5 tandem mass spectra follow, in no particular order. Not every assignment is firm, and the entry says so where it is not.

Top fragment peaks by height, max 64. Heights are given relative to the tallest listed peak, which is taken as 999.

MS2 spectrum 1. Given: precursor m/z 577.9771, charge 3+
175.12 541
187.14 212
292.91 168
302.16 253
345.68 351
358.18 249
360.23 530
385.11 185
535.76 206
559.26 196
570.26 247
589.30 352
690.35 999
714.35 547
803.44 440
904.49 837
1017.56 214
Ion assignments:
  175.12 y1
  345.68 y6^2+
  360.23 y3
  589.30 y5
  690.35 y6
  714.35 b7
  803.44 y7
  904.49 y8
  1017.56 y9
Proposed peptide: GTGKQNQITITNDKGR via the M+1 peak
ID confidence: 90%
Calculated mass: 1729.9071 Da | Neutral mass: 1730.909 Da (M+1 peak)

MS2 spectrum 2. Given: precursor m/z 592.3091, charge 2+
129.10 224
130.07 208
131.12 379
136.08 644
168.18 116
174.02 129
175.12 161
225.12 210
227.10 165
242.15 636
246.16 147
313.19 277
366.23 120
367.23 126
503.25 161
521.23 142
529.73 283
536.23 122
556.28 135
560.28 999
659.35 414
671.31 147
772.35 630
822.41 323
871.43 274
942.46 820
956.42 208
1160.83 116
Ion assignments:
  175.12 y1
  225.12 b2-NH3
  242.15 b2
  313.19 b3
  556.28 y4
  671.31 y5
  772.35 y6
  871.43 y7
  942.46 y8
Proposed peptide: LQAVTDDH(+15.99)IR
ID confidence: 70%
Neutral mass: 1182.604 Da

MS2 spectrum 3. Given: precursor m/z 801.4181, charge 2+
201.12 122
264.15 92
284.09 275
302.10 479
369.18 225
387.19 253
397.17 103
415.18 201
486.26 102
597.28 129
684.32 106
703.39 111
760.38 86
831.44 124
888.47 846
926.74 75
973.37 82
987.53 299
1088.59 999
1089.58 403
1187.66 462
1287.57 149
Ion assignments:
  201.12 int. VT
  284.09 b3-H2O
  302.10 b3
  387.19 a4
  397.17 b4-H2O
  415.18 b4
  597.28 b6-H2O
  703.39 y6
  831.44 y7
  888.47 y8
  987.53 y9
  1088.59 y10
  1187.66 y11
Proposed peptide: EGDIVTVGQCRPLSK
ID confidence: 99%
Calculated mass: 1600.8243 Da | Neutral mass: 1600.822 Da

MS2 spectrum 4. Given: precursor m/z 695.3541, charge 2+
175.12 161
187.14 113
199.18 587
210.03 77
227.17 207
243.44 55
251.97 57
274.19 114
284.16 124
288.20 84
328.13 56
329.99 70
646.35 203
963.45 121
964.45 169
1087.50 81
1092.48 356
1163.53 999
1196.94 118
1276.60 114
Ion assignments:
  175.12 y1
  199.18 a2
  227.17 b2
  274.19 y2
  646.35 y6
  963.45 y9
  1092.48 y10
  1163.53 y11
  1276.60 y12
Proposed peptide: ILAED(-18.01)GYSGVEVR
ID confidence: 85%
Calculated mass: 1388.6936 Da | Neutral mass: 1388.694 Da

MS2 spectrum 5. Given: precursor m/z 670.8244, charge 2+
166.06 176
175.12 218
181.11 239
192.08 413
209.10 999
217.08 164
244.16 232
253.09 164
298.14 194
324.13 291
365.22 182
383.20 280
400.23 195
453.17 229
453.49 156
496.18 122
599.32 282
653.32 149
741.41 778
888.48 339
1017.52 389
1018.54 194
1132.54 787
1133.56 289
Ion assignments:
  175.12 y1
  181.11 a2
  209.10 b2
  253.09 int. HD
  324.13 b3
  383.20 y3-NH3
  400.23 y3
  453.17 b4
  741.41 y6
  888.48 y7
  1017.52 y8
  1132.54 y9
Proposed peptide: AHDEFPMLPQR
ID confidence: 99%
Calculated mass: 1339.6343 Da | Neutral mass: 1339.634 Da

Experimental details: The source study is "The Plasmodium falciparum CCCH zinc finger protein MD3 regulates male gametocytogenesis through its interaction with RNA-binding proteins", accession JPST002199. Enzymatic digestion was performed using trypsin. MS2 fragmentation method: HCD.